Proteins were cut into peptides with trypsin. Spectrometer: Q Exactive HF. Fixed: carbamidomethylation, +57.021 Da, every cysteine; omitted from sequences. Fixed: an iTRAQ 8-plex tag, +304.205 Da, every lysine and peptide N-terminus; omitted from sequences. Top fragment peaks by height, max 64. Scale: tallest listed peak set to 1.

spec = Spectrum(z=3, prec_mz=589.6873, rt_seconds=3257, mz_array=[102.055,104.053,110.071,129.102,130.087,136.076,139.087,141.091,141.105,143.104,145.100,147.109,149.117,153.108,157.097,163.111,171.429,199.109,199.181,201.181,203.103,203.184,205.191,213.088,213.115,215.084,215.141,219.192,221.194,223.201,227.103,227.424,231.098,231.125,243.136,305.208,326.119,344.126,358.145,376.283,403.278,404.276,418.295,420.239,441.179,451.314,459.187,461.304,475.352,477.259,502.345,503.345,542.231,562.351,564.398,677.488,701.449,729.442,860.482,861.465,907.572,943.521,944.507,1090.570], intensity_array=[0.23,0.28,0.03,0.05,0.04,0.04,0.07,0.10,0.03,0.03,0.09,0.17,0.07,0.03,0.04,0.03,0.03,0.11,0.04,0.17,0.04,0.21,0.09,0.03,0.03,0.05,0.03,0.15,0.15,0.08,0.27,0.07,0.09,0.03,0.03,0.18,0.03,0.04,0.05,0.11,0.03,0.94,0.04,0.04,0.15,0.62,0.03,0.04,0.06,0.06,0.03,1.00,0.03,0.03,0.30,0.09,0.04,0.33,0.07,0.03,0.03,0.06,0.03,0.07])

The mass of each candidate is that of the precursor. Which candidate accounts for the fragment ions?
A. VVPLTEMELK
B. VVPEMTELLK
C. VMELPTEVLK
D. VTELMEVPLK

The answer is B, VVPEMTELLK.

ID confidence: 99%
Annotated peaks: immonium E 102.055, immonium M 104.053, PE-CO internal 199.109, TE-CO internal 203.103, TE-H2O internal 213.088, PE internal 227.103, TE internal 231.098, a(1) 376.283, b(1) 404.276, y(1) 451.314, PEMT internal 459.187, a(2) 475.352, b(2) 503.345, y(2) 564.398, y(3) 677.488, a(4) 701.449, b(4) 729.442, b(5) 860.482, y(5) 907.572, b(6)-H2O 943.521, b(7) 1090.570